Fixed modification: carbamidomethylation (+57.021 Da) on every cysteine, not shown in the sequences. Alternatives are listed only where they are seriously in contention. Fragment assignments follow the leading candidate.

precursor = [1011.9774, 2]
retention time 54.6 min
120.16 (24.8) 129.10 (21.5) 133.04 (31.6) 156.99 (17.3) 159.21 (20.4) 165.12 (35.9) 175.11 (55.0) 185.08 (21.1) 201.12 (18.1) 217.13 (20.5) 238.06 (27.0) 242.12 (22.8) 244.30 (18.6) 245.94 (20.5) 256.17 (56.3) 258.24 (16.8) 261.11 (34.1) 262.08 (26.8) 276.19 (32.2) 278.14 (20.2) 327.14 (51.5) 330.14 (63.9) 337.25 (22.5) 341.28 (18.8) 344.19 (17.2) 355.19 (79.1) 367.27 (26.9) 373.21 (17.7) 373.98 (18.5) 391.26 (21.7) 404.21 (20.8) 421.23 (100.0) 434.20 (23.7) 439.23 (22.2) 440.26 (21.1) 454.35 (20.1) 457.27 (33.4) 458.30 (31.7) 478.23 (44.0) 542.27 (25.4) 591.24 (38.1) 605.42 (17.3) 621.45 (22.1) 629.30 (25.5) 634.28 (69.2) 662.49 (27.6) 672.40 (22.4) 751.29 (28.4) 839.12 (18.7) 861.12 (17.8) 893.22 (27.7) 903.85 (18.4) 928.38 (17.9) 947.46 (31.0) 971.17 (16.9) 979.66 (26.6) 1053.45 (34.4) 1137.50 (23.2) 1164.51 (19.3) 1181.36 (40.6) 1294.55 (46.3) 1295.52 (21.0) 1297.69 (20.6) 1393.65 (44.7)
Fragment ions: y1 +R 175.11; y4 +SGD 434.20; y6 +SL 634.28; y10 1053.45; y11 +Q 1181.36; y11^2 591.24; y12 +L 1294.55; y13 +V 1393.65; b2 +FQ 276.19; b3 +P 373.21; y3-17 330.14; y11-17 1164.51; b2-18 258.24; b3-18 355.19; y12 iso1 1295.52
Top candidate: FQPSAVVLQCGSDSLSGDR - secure
Modified residues: only the fixed ones
Elemental formula: C84H135N25O31S
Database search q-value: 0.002
From protein: Histone deacetylase 1 (HDAC1, Q13547)
Location: 252-270
Taxon: Homo sapiens
Precursor neutral mass: 2021.940 Da
Peptide ends: one end was not made by the enzyme
Residues whose order the peaks leave open: F1-Q2, S4-V6, C10-D13, S14-L15, S16-D18

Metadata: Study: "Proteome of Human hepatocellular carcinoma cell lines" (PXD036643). Species sampled: Homo sapiens. The sample: run type: fraction series; strain: HCCLM3; material: cultured cells; health: hepatocellular carcinoma; medium: DMEM with 10% fetal bovine serum; extract: whole-cell lysate tryptic peptides, high-pH reversed-phase fractionated; fraction: 4. The protease here was trypsin. Instrument = Q Exactive HF; fragmentation = HCD. Fragment m/z values are accurate only to about 0.5.